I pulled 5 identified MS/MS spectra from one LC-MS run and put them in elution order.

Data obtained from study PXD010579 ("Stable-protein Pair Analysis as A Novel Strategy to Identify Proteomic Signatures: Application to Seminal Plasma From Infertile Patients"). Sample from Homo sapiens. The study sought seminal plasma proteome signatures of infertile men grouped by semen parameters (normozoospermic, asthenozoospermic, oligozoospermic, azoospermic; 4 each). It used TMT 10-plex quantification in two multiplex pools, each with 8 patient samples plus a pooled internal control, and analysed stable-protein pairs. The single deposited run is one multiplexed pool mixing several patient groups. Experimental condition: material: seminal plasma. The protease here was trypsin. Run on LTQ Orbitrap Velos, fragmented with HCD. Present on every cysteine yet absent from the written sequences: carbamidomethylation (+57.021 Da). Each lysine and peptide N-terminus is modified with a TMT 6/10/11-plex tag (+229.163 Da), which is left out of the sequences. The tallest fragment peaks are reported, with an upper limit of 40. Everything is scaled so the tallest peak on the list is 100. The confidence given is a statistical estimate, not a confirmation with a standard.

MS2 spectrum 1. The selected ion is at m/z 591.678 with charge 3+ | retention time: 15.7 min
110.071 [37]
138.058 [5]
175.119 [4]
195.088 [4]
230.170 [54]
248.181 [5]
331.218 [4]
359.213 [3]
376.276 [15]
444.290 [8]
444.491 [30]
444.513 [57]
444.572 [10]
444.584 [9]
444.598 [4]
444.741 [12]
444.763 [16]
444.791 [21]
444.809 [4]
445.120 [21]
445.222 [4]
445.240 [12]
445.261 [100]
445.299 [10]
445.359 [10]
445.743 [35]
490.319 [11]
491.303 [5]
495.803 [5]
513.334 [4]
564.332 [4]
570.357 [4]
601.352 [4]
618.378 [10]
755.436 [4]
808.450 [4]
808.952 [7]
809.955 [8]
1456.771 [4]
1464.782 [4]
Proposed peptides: {"ETKNSHQNK": "secure"}
Formula: C67[13C]12H132N19[15N]3O23
Matched intensity: 25%
Precursor neutral mass: 1772.012 Da
Order taken from the database: T2-S5
Interpreted peaks:
110.071 [37] (H immonium)
138.058 [5] (n/a)
175.119 [4] (n/a)
195.088 [4] (n/a)
230.170 [54] (cleaved tag)
248.181 [5] (n/a)
331.218 [4] (a1+)
359.213 [3] (b1+)
376.276 [15] (y1+)
444.290 [8] (n/a)
444.491 [30] (n/a)
444.513 [57] (n/a)
444.572 [10] (n/a)
444.584 [9] (n/a)
444.598 [4] (n/a)
444.741 [12] (n/a)
444.763 [16] (n/a)
444.791 [21] (n/a)
444.809 [4] (n/a)
445.120 [21] (n/a)
445.222 [4] (n/a)
445.240 [12] (n/a)
445.261 [100] (n/a)
445.299 [10] (n/a)
445.359 [10] (n/a)
445.743 [35] (n/a)
490.319 [11] (y2+)
491.303 [5] (n/a)
495.803 [5] (n/a)
513.334 [4] (n/a)
564.332 [4] (n/a)
570.357 [4] (n/a)
601.352 [4] (y3-NH3+)
618.378 [10] (y3+)
755.436 [4] (y4+)
808.450 [4] (n/a)
808.952 [7] (n/a)
809.955 [8] (n/a)
1456.771 [4] (n/a)
1464.782 [4] (n/a)

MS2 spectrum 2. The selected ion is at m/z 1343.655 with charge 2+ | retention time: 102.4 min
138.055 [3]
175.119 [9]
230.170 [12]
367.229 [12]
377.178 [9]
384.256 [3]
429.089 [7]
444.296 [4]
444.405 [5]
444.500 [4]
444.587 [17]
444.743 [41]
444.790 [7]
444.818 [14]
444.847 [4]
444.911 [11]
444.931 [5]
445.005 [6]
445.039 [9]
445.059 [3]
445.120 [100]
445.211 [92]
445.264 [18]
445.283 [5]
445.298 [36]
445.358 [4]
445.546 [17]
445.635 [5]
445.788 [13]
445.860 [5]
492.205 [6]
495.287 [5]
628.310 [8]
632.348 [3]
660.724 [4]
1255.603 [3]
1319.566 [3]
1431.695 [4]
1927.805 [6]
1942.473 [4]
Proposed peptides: {"HQHGSHGGLDIVIIEQEDDSDR": "probable"}
Formula: C109[13C]4H177N34[15N]O41
Matched intensity: 12%
Precursor neutral mass: 2685.295 Da
Order taken from the database: G4-D10, I11-D18, S20-D21
Interpreted peaks:
138.055 [3] (n/a)
175.119 [9] (y1+)
230.170 [12] (cleaved tag)
367.229 [12] (b1+)
377.178 [9] (y3+)
384.256 [3] (n/a)
429.089 [7] (n/a)
444.296 [4] (n/a)
444.405 [5] (n/a)
444.500 [4] (n/a)
444.587 [17] (n/a)
444.743 [41] (n/a)
444.790 [7] (n/a)
444.818 [14] (n/a)
444.847 [4] (n/a)
444.911 [11] (n/a)
444.931 [5] (n/a)
445.005 [6] (n/a)
445.039 [9] (n/a)
445.059 [3] (n/a)
445.120 [100] (n/a)
445.211 [92] (n/a)
445.264 [18] (n/a)
445.283 [5] (n/a)
445.298 [36] (n/a)
445.358 [4] (n/a)
445.546 [17] (n/a)
445.635 [5] (n/a)
445.788 [13] (n/a)
445.860 [5] (n/a)
492.205 [6] (y4+)
495.287 [5] (b2+)
628.310 [8] (n/a)
632.348 [3] (b3+)
660.724 [4] (n/a)
1255.603 [3] (b10+)
1319.566 [3] (n/a)
1431.695 [4] (y12+)
1927.805 [6] (n/a)
1942.473 [4] (n/a)

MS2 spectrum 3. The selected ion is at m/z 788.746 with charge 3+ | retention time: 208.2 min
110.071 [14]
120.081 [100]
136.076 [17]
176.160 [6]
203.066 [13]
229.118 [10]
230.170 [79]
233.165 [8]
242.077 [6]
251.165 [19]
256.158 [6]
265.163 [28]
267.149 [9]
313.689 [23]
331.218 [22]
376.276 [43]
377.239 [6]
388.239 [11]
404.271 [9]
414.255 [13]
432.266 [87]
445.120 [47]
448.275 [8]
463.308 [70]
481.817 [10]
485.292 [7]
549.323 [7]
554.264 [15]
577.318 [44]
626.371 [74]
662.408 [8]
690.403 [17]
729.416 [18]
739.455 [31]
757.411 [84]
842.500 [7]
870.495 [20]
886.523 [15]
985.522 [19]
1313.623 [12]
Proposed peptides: {"TTPPMLDSDGSFFLYSK": "secure"}
Formula: C103[13C]8H168N20[15N]2O32S
Matched intensity: 75%
Precursor neutral mass: 2363.216 Da
Order taken from the database: S8-F12
Interpreted peaks:
110.071 [14] (n/a)
120.081 [100] (F immonium)
136.076 [17] (Y immonium)
176.160 [6] (n/a)
203.066 [13] (DS internal)
229.118 [10] (LD internal)
230.170 [79] (cleaved tag)
233.165 [8] (n/a)
242.077 [6] (n/a)
251.165 [19] (n/a)
256.158 [6] (n/a)
265.163 [28] (n/a)
267.149 [9] (n/a)
313.689 [23] (y3++)
331.218 [22] (b1+)
376.276 [43] (y1+)
377.239 [6] (n/a)
388.239 [11] (n/a)
404.271 [9] (a2+)
414.255 [13] (b2-H2O+)
432.266 [87] (b2+)
445.120 [47] (n/a)
448.275 [8] (n/a)
463.308 [70] (y2+)
481.817 [10] (n/a)
485.292 [7] (n/a)
549.323 [7] (n/a)
554.264 [15] (PPMLD internal)
577.318 [44] (n/a)
626.371 [74] (b4+)
662.408 [8] (n/a)
690.403 [17] (n/a)
729.416 [18] (a5+)
739.455 [31] (y4+)
757.411 [84] (b5+)
842.500 [7] (a6+)
870.495 [20] (b6+)
886.523 [15] (y5+)
985.522 [19] (b7+)
1313.623 [12] (b11-H2O+)

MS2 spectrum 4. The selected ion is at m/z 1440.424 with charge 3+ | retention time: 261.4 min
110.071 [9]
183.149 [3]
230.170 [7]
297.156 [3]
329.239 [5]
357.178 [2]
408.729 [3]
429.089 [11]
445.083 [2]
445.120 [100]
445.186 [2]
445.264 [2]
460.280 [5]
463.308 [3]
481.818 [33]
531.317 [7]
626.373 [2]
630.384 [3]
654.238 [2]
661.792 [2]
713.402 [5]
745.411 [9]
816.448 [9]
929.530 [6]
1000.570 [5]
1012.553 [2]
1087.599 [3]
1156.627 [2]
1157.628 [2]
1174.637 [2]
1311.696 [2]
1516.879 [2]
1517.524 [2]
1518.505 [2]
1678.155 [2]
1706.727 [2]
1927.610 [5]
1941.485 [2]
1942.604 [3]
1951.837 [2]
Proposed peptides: {"VMAVDALASSHPLSTPASEINTPAQISELFDAISYSK": "probable"}
Formula: C186[13C]8H310N44[15N]2O62S
Matched intensity: 34%
Precursor neutral mass: 4318.250 Da
Order taken from the database: P12-F30, D31-I33, S36-K37
Interpreted peaks:
110.071 [9] (H immonium)
183.149 [3] (n/a)
230.170 [7] (cleaved tag)
297.156 [3] (PAQ internal)
329.239 [5] (b1+)
357.178 [2] (EIN internal)
408.729 [3] (n/a)
429.089 [11] (n/a)
445.083 [2] (n/a)
445.120 [100] (n/a)
445.186 [2] (n/a)
445.264 [2] (n/a)
460.280 [5] (b2+)
463.308 [3] (y2+)
481.818 [33] (n/a)
531.317 [7] (b3+)
626.373 [2] (y3+)
630.384 [3] (b4+)
654.238 [2] (n/a)
661.792 [2] (n/a)
713.402 [5] (y4+)
745.411 [9] (b5+)
816.448 [9] (b6+)
929.530 [6] (b7+)
1000.570 [5] (b8+)
1012.553 [2] (y7+)
1087.599 [3] (b9+)
1156.627 [2] (b10-H2O+)
1157.628 [2] (b10-H2O+ isotope)
1174.637 [2] (b10+)
1311.696 [2] (b11+)
1516.879 [2] (n/a)
1517.524 [2] (n/a)
1518.505 [2] (n/a)
1678.155 [2] (n/a)
1706.727 [2] (n/a)
1927.610 [5] (n/a)
1941.485 [2] (n/a)
1942.604 [3] (n/a)
1951.837 [2] (n/a)

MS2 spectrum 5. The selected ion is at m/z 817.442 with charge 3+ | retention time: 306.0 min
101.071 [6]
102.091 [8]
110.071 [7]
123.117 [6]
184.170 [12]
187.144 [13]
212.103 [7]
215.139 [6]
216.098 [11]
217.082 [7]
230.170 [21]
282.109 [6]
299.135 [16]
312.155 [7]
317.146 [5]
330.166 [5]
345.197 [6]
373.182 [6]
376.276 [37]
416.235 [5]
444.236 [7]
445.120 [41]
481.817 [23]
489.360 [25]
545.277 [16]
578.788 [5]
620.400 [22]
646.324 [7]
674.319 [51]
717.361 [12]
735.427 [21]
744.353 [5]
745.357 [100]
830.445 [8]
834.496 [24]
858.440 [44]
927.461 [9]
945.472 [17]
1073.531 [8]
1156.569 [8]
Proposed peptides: {"DAEEAISQTIDTIVDMIK": "secure"}
Formula: C100[13C]8H182N22[15N]2O37S
Matched intensity: 80%
Precursor neutral mass: 2449.304 Da
Order taken from the database: T9-I13
Interpreted peaks:
101.071 [6] (Q immonium)
102.091 [8] (n/a)
110.071 [7] (n/a)
123.117 [6] (n/a)
184.170 [12] (n/a)
187.144 [13] (TI-CO internal)
212.103 [7] (n/a)
215.139 [6] (TI internal)
216.098 [11] (SQ internal)
217.082 [7] (DT internal)
230.170 [21] (cleaved tag)
282.109 [6] (n/a)
299.135 [16] (SQT-H2O internal)
312.155 [7] (TID-H2O internal)
317.146 [5] (SQT internal)
330.166 [5] (TID internal)
345.197 [6] (b1+)
373.182 [6] (n/a)
376.276 [37] (y1+)
416.235 [5] (b2+)
444.236 [7] (n/a)
445.120 [41] (n/a)
481.817 [23] (n/a)
489.360 [25] (y2+)
545.277 [16] (b3+)
578.788 [5] (n/a)
620.400 [22] (y3+)
646.324 [7] (a4+)
674.319 [51] (b4+)
717.361 [12] (a5+)
735.427 [21] (y4+)
744.353 [5] (n/a)
745.357 [100] (b5+)
830.445 [8] (a6+)
834.496 [24] (y5+)
858.440 [44] (b6+)
927.461 [9] (b7-H2O+)
945.472 [17] (b7+)
1073.531 [8] (b8+)
1156.569 [8] (b9-H2O+)